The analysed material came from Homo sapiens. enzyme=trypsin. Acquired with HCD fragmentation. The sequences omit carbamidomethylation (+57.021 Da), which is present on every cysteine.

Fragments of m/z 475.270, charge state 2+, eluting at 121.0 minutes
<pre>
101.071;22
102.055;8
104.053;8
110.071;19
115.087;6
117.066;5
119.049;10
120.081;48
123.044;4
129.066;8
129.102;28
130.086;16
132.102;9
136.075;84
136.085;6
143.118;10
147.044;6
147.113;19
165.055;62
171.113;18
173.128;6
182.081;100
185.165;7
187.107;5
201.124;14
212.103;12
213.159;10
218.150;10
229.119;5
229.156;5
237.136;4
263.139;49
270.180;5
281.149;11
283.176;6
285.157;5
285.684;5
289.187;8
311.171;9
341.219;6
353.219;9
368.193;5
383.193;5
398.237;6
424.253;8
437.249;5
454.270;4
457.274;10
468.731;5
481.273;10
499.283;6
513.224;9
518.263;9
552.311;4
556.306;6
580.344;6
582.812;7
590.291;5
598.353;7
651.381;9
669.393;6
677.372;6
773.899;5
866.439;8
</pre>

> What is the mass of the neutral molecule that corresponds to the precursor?
Mass (neutral) 948.525 Da, computed as (m/z − 1.00728) × 2.

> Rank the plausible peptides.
{"LGVQTVAVY": 0.99}

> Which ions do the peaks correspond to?
- 101.071: imm. Q
- 136.075: imm. Y
- 143.118: a2
- 171.113: b2
- 182.081: y1
- 263.139: y2-18
- 270.180: b3
- 281.149: y2
- 285.157: int(GVQ)
- 398.237: b4
- 481.273: b5-18
- 499.283: b5
- 552.311: y5
- 580.344: b6-18
- 598.353: b6
- 651.381: b7-18
- 669.393: b7

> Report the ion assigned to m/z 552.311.
The peak at m/z 552.311 is y5: the last 5 residues (TVAVY), charge 1+.

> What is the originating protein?
Methylcrotonoyl-CoA carboxylase subunit alpha, mitochondrial (MCCC1, Q96RQ3), residues 71 to 79.

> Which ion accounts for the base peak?
The peak at m/z 182.081 is assigned to y1, which represents the last residue (Y), charge 1+.